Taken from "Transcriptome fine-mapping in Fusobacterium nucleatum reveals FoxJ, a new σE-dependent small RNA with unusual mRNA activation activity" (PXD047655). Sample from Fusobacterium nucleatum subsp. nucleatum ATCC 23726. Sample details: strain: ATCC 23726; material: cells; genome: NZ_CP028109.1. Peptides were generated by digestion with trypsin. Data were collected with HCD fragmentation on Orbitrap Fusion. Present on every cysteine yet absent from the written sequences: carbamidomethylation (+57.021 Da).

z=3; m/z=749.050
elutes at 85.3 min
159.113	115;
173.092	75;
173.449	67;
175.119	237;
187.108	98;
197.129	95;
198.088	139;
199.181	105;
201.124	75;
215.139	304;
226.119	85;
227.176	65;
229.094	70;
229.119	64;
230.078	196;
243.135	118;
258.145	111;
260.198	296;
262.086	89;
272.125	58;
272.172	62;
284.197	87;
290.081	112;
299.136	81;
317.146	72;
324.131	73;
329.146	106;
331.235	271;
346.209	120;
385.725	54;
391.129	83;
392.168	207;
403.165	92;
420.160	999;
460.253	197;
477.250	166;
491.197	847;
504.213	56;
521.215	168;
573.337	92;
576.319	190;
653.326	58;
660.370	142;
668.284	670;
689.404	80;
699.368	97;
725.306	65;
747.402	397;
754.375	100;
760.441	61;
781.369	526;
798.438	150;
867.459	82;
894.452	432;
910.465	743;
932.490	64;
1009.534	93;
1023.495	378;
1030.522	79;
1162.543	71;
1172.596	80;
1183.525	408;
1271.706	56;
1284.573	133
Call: LDKLDNVVSVDDGDAIVMAQK (confidence 0.90)
Modified residues: none
Chemical formula: C95H161N25O35S
Calculated monoisotopic mass: 2244.1308 Da
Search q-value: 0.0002
From protein: Pyridoxal-phosphate dependent protein (srpG2, D5RAF5)
Neutral mass: 2244.128 Da
Interpreted peaks: 201.124 (a2), 229.119 (b2), 258.145 (y2-NH3), 346.209 (y3), 477.250 (y4), 576.319 (y5), 689.404 (y6), 699.368 (b6), 760.441 (y7), 798.438 (b7), 932.490 (y9), 1162.543 (y11)
Probably mixed in: ELMDKYDNNNVYSSLGLDR (3+), giving 175.119 (y1), 243.135 (b2), 460.253 (y4), 573.337 (y5), 660.370 (y6), 747.402 (y7), 910.465 (y8), 1009.534 (y9)